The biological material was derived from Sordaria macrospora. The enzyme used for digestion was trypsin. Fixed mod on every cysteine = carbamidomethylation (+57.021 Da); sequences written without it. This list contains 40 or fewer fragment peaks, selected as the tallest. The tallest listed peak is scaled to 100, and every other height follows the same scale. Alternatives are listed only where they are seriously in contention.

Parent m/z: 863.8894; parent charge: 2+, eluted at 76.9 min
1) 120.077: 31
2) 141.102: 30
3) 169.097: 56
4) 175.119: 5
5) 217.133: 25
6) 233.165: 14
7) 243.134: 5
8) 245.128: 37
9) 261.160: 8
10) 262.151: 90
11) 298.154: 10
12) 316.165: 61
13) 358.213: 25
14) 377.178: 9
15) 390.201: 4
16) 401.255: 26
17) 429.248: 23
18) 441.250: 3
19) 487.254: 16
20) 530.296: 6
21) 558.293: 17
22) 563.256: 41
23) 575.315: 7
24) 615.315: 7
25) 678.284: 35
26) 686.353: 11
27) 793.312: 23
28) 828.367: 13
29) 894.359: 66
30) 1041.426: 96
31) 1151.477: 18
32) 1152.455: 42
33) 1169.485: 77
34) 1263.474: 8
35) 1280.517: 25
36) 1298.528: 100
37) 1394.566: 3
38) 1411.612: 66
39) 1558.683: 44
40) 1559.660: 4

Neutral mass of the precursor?
1725.764 Da [(m/z − 1.00728) × 2].

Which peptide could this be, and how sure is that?
APFLEQFTDDWDSR [99%]

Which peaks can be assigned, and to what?
175.119 = y1; 262.151 = y2; 377.178 = y3; 563.256 = y4; 678.284 = y5; 793.312 = y6; 894.359 = y7; 1041.426 = y8; 1169.485 = y9; 1298.528 = y10; 1411.612 = y11; 1558.683 = y12; 828.367 = y13++; 169.097 = b2; 316.165 = b3; 429.248 = b4; 558.293 = b5; 686.353 = b6; 1151.477 = y9-H2O; 1152.455 = y9-NH3; 1280.517 = y10-H2O; 298.154 = b3-H2O; 141.102 = a2; 401.255 = a4; 530.296 = a5; 217.133 = internal PF-CO; 233.165 = internal FL-CO; 243.134 = internal LE; 245.128 = internal PF; 261.160 = internal FL; 358.213 = internal PFL; 390.201 = internal FLE; 487.254 = internal PFLE; 615.315 = internal PFLEQ

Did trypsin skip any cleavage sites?
It has none.

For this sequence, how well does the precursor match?
+0.5 ppm, based on a calculated m/z of 863.8890.

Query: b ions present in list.
b2, b3, b4, b5 and b6.

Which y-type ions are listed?
y1, y2, y3, y4, y5, y6, y7, y8, y9, y10, y11, y12 and y13.